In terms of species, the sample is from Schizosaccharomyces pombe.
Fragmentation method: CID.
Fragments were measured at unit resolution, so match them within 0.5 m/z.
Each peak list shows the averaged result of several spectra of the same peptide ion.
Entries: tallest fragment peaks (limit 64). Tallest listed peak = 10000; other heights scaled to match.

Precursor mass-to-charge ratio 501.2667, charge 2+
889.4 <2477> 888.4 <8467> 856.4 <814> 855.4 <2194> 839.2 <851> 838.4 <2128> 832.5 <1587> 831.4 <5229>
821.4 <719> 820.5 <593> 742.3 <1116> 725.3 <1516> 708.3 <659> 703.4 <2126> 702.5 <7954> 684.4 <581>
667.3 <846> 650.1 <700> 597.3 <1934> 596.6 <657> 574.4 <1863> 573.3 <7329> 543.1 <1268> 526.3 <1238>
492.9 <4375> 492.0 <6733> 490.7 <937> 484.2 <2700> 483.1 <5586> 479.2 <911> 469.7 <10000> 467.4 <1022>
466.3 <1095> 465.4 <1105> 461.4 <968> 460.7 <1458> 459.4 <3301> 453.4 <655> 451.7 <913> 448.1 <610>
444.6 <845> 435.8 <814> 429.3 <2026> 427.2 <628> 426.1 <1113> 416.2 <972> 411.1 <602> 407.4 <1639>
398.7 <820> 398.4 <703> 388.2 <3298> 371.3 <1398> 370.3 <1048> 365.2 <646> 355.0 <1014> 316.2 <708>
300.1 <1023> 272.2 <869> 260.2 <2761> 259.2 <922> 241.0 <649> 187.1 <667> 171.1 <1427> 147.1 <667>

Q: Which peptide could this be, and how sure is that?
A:
1. LGEENAQIK - firm, 99%

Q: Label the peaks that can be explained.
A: [(147.1, "y1+"), (171.1, "b2+"), (260.2, "y2+"), (272.2, "a3+"), (300.1, "b3+"), (370.3, "y3-H2O+"), (388.2, "y3+"), (411.1, "b4-H2O+"), (416.2, "y7++"), (429.3, "b4+"), (459.4, "y4+"), (492.0, "precursor-H2O++"), (543.1, "b5+"), (573.3, "y5+"), (574.4, "y5+ isotope"), (597.3, "b6-NH3+"), (684.4, "y6-H2O+"), (702.5, "y6+"), (703.4, "y6+ isotope"), (725.3, "b7-NH3+"), (742.3, "b7+"), (831.4, "y7+"), (832.5, "y7+ isotope"), (838.4, "b8-NH3+"), (855.4, "b8+"), (856.4, "b8+ isotope"), (888.4, "y8+"), (889.4, "y8+ isotope")]

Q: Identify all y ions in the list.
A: y1, y2, y3, y4, y5, y6, y7 and y8.